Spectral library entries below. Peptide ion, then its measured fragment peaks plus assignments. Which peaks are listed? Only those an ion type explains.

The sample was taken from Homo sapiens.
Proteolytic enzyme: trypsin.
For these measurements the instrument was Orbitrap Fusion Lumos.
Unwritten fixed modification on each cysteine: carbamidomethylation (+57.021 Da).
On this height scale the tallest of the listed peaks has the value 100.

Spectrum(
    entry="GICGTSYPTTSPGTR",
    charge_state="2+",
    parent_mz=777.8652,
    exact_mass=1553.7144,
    MZ=[133.04, 143.12, 175.12, 218.06, 301.10, 319.11, 331.14, 430.24, 461.22, 489.21, 517.27, 558.24, 576.25, 618.32, 683.81, 692.81, 693.31, 719.37, 721.30, 739.31, 768.86, 769.36, 816.42, 979.49, 1066.52, 1167.56, 1168.57, 1224.59, 1384.62],
    height=[13, 8, 3, 5, 6, 11, 9, 18, 3, 5, 8, 3, 4, 3, 4, 6, 6, 5, 6, 7, 4, 4, 100, 19, 22, 5, 6, 25, 3],
    assignment=["immonium C(cam)", "a2", "y1", "internal CG", "internal CGT-H2O", "internal CGT", "b3", "y4", "a5", "b5", "y5", "b6-H2O", "b6", "y6", "y13-H2O^2", "y13^2", "y13^2+i", "y7", "b7-H2O", "b7", "precursor-H2O^2", "precursor-H2O^2+i", "y8", "y9", "y10", "y11", "y11+i", "y12", "y13"]
)
How sure: firm, 99%